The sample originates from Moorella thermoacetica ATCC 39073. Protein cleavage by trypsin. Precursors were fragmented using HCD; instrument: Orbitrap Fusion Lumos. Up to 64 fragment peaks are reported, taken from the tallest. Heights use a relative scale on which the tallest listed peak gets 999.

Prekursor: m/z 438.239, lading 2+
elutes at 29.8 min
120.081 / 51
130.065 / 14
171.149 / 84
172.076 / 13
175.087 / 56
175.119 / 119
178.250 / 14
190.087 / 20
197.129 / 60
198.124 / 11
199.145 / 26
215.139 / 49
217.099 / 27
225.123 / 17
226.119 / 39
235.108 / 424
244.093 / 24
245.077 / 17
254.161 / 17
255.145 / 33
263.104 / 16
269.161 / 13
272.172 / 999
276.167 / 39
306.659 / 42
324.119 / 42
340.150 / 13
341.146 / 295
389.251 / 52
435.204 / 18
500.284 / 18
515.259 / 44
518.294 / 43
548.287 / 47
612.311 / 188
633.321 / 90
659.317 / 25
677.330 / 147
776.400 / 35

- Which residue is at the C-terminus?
  Residue: arginine (R).

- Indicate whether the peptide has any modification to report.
  None.

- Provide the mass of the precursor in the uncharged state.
  (m/z − 1.00728) × 2 = 874.463 Da.

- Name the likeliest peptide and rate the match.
  1. VVEIMER, 99%

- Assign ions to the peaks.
  175.12  y1
435.20  y3
548.29  y4
677.33  y5
776.40  y6
199.15  b2
659.32  y5-H2O
171.15  a2